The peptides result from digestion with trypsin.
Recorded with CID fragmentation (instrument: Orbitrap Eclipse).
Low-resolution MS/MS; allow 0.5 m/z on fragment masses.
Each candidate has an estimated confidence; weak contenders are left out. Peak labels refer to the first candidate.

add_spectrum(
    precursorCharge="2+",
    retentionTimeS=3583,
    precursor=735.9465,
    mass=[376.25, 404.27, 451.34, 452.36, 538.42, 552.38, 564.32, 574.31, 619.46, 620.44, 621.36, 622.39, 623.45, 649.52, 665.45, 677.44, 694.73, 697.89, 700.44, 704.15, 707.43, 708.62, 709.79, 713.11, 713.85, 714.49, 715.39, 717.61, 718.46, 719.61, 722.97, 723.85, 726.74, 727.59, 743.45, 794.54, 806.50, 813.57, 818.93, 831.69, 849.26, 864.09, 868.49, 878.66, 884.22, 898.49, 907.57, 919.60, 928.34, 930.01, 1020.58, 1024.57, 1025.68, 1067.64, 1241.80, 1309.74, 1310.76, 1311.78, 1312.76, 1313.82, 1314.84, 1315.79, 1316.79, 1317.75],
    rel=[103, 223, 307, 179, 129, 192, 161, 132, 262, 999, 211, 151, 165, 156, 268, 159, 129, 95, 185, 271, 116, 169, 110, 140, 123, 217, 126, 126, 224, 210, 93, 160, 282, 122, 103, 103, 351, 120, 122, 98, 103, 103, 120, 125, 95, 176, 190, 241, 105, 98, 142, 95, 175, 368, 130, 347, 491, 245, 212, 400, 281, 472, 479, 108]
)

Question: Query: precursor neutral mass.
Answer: In daltons, 1469.878, from (m/z − 1.00728) × 2.

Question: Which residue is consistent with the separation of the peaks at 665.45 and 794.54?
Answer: Gap 129.09: glutamate (E), residue mass 129.04.

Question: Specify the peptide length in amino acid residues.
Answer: A total of 7 residues.

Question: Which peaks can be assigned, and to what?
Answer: [(451.34, "y1 +K(tmtpro)"), (552.38, "y2 +T"), (665.45, "y3 +L"), (794.54, "y4 +E"), (907.57, "y5 +L"), (1067.64, "y6 +C(cam)"), (404.27, "b1 +(tmtpro)-V"), (564.32, "b2 +C(cam)"), (677.44, "b3 +L"), (806.50, "b4 +E"), (919.60, "b5 +L"), (1020.58, "b6 +T"), (376.25, "a1"), (649.52, "a3")]

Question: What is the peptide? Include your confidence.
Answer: (tmtpro)-VC(cam)LELTK(tmtpro), 0.98

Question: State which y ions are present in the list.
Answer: y1, y2, y3, y4, y5 and y6.